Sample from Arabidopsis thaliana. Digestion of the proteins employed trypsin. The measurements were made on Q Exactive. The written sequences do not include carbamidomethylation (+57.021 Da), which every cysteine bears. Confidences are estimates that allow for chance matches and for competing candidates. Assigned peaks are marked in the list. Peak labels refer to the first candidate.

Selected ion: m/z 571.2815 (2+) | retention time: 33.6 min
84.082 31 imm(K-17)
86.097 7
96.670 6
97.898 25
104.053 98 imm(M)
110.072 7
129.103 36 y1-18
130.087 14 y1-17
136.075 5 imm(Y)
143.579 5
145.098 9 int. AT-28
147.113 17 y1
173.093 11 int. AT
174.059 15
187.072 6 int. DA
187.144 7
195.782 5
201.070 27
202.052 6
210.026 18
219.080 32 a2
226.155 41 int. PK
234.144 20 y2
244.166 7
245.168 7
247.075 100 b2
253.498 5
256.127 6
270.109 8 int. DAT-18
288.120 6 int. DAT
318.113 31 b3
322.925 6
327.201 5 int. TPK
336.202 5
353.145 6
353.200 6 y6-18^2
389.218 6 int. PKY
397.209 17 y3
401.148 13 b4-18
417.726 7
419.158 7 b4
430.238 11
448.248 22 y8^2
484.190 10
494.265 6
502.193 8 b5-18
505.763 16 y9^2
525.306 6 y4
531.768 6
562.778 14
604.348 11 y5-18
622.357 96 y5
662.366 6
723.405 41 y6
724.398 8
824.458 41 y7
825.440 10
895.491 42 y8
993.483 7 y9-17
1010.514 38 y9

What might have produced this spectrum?
MDATTPKYSK (prob. 99%)

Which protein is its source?
Elongation factor 1-alpha 1 (A1, P0DH99), residues 155 to 164 (shared; other genes: 2).